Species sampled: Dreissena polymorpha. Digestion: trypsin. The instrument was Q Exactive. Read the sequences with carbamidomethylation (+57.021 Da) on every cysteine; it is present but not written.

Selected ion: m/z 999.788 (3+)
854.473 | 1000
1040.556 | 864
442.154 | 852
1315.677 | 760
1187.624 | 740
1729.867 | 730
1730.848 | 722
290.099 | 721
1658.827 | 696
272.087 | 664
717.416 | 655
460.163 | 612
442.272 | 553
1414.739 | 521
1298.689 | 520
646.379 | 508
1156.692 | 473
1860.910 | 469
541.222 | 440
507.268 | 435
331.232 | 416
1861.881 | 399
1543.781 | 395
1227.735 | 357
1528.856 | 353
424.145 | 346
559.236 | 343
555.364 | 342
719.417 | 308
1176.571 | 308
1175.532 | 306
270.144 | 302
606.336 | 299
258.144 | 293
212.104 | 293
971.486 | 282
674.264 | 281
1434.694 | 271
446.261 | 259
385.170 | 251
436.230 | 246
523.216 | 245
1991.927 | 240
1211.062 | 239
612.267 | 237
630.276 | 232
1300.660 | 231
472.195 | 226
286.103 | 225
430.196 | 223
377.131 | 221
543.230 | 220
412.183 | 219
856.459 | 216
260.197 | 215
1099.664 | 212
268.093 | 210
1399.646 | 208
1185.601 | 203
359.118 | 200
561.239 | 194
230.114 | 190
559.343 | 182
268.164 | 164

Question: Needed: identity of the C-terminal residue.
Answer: Lysine (K)

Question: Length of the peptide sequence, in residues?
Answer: The peptide has 28 residues.

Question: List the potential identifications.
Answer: SSDSTVAGTAEMMADEVQFWHASLDALK
Est. probability: 99%

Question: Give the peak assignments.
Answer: [(212.104, "internal AGT-H2O"), (230.114, "internal AGT"), (260.197, "y2"), (272.087, "b3-H2O"), (290.099, "b3"), (331.232, "y3"), (359.118, "b4-H2O"), (377.131, "b4"), (446.261, "y4"), (460.163, "b5-H2O"), (559.236, "b6-H2O"), (559.343, "y5"), (630.276, "b7-H2O"), (646.379, "y6"), (717.416, "y7"), (854.473, "y8"), (1040.556, "y9"), (1175.532, "y21^2"), (1187.624, "y10"), (1211.062, "y22^2"), (1315.677, "y11"), (1414.739, "y12"), (1543.781, "y13"), (1658.827, "y14"), (1729.867, "y15"), (1860.910, "y16"), (1991.927, "y17")]

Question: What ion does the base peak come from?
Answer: The peak at m/z 854.473 is y8: the last 8 residues (HASLDALK), charge 1+.

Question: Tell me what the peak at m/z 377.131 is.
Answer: The ion at m/z 377.131 is b4, corresponding to the first 4 residues (SSDS), charge 1+.

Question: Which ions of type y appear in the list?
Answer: y2, y3, y4, y5, y6, y7, y8, y9, y10, y11, y12, y13, y14, y15, y16, y17, y21 and y22.